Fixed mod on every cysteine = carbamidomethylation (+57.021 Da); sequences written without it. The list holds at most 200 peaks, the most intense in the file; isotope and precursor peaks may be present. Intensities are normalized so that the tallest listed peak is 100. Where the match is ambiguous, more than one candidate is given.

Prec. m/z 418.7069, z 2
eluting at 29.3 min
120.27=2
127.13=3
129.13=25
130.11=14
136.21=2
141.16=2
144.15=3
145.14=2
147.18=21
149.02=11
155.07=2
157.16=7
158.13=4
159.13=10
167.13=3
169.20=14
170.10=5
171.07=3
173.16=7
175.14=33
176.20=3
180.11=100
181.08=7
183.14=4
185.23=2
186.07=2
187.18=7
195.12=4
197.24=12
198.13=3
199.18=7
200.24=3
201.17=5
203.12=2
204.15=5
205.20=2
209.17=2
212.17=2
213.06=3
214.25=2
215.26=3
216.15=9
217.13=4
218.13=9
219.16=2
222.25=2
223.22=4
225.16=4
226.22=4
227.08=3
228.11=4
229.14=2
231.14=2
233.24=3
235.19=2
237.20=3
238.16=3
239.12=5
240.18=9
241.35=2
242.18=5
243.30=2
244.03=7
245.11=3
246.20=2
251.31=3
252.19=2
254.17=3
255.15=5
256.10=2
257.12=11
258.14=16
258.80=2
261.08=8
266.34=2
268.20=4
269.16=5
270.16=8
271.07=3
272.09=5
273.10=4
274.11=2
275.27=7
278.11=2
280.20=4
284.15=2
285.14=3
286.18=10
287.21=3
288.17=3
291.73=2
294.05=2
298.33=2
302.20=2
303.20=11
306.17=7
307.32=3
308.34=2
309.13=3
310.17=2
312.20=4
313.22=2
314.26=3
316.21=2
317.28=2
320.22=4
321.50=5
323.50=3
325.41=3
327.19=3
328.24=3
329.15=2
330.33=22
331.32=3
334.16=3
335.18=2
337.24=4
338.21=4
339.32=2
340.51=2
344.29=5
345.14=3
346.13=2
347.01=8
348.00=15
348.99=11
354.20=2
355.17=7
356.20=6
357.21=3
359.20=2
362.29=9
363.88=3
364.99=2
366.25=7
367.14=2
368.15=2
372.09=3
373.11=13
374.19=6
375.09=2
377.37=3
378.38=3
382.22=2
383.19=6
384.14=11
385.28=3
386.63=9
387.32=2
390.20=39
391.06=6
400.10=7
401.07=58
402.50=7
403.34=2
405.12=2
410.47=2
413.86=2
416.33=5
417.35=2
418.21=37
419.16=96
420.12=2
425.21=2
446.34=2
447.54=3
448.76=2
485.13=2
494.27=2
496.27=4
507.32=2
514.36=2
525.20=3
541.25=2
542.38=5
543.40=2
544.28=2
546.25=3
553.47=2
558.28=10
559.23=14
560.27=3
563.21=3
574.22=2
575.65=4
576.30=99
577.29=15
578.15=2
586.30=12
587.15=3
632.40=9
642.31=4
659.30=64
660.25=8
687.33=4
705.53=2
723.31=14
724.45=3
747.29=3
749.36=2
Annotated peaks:
147.18,y1
216.15,b2
303.20,b3
576.30,b6
129.13,y1-H2O
286.18,b3-NH3
558.28,b6-H2O
559.23,b6-NH3
373.11,b4-NH3 or y3-NH3
390.20,y3 or b4
560.27,b6-NH3 isotope
577.29,b6 isotope
First choice: KSSSGENK, probability 0.95
Molecular formula: C32H57N11O15; Mass error: -5.2 ppm; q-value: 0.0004; Taxon: Homo sapiens; Measured neutral mass: 835.399 Da

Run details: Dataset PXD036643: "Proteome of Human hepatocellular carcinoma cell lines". Sample organism: Homo sapiens. Sample details: run type: fraction series; strain: HCCLM3; material: cultured cells; health: hepatocellular carcinoma; medium: DMEM with 10% fetal bovine serum; extract: whole-cell lysate tryptic peptides, high-pH reversed-phase fractionated; fraction: 5. Protease for the digest: trypsin. The peptide ions were fragmented by HCD; the mass spectrometer was Q Exactive HF. Expect fragment mass errors of up to 0.5 m/z.